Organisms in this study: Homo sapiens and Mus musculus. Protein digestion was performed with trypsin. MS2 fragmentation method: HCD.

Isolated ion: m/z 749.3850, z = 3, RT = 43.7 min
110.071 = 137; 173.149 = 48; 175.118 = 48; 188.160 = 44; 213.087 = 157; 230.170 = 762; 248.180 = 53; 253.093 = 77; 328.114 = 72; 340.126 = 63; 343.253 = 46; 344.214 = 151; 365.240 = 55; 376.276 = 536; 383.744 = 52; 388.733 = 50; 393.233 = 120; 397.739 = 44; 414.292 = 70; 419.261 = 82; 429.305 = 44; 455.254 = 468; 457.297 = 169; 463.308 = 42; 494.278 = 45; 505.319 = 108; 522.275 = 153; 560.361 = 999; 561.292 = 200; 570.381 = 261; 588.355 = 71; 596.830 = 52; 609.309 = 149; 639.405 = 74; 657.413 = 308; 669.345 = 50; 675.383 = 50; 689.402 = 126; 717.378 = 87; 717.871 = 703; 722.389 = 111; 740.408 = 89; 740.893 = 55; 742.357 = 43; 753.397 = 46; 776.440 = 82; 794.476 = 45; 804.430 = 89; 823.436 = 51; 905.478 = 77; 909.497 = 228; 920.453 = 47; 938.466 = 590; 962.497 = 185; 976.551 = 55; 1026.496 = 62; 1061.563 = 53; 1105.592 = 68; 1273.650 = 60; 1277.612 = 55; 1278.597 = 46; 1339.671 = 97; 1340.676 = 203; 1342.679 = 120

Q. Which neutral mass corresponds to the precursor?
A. Result 2245.133 Da; calc: (m/z − 1.00728) × 3.

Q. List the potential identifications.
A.
#1 (+229.16)-NILSHDPDVGTDTM(+15.99)EK(+229.16) (near certain, 99%)

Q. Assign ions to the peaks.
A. 110.071 (H immonium), 230.170 (tag ion), 328.114 (int(DPD)), 340.126 (int(SHD)), 344.214 (b1), 376.276 (y1), 388.733 (b5-H2O++), 397.739 (b5++), 429.305 (a2), 455.254 (b6++), 457.297 (b2), 505.319 (y2), 561.292 (b8++), 570.381 (b3), 588.355 (y3-CH4SO), 639.405 (b4-H2O), 657.413 (b4), 689.402 (y4-CH4SO), 753.397 (y4), 794.476 (b5), 804.430 (y5-CH4SO), 905.478 (y6-CH4SO), 909.497 (b6), 962.497 (y7-CH4SO), 1026.496 (y7), 1061.563 (y8-CH4SO), 1273.650 (y10-CH4SO)
Probable co-eluting peptide: (+229.16)-YESLTDPSK(+229.16) (2+), giving 463.308 (y2), 522.275 (b2), 560.361 (y3), 609.309 (b3), 675.383 (y4), 722.389 (b4), 776.440 (y5), 823.436 (b5), 938.466 (b6), 976.551 (y7), 1105.592 (y8)